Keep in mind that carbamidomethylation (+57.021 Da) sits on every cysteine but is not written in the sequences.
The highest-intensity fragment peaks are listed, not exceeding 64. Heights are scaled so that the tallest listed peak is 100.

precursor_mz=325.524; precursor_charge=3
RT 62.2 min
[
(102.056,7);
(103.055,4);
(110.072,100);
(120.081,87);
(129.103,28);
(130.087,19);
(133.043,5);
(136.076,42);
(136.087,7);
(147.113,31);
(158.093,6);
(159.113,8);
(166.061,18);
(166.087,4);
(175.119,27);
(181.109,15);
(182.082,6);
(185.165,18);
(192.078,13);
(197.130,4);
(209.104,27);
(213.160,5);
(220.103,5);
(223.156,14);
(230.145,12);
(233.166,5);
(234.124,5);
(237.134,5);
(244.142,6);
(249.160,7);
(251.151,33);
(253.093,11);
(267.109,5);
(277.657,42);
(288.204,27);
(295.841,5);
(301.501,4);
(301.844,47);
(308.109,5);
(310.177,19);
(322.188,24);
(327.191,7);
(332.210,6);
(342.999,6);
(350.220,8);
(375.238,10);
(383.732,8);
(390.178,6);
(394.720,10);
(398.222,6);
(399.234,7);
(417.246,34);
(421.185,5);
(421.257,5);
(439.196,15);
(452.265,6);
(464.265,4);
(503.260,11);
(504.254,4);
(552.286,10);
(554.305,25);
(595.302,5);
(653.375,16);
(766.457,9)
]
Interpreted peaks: {"y1 +R": 175.119, "y2 +L": 288.204, "y3 +E": 417.246, "y4 +H": 554.305, "y4^2": 277.657, "y5 +V": 653.375, "y5^2": 327.191, "y6 +L": 766.457, "y6^2": 383.732, "y7^2 +H": 452.265, "y7^3": 301.844, "b2 +AH": 209.104, "b3 +L": 322.188, "b4 +V": 421.257, "y1-NH3": 158.093, "y3-H2O": 399.234, "a2": 181.109, "internal HLV": 350.220, "immonium E": 102.056, "immonium H": 110.072}
Peptide call: AHLVHELR - very strong, 99%
Calculated monoisotopic mass: 973.5457 Da
Intensity explained: 45%
Bond coverage: 7 of 7
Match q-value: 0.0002
Peptide ends: one end was not made by the enzyme
Order not shown by the fragments: none

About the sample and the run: Sample conditions: organism: Gallus gallus; fraction: high-pH fraction 7. Proteolysis: trypsin. Mass spectrometer Q Exactive, fragmentation HCD.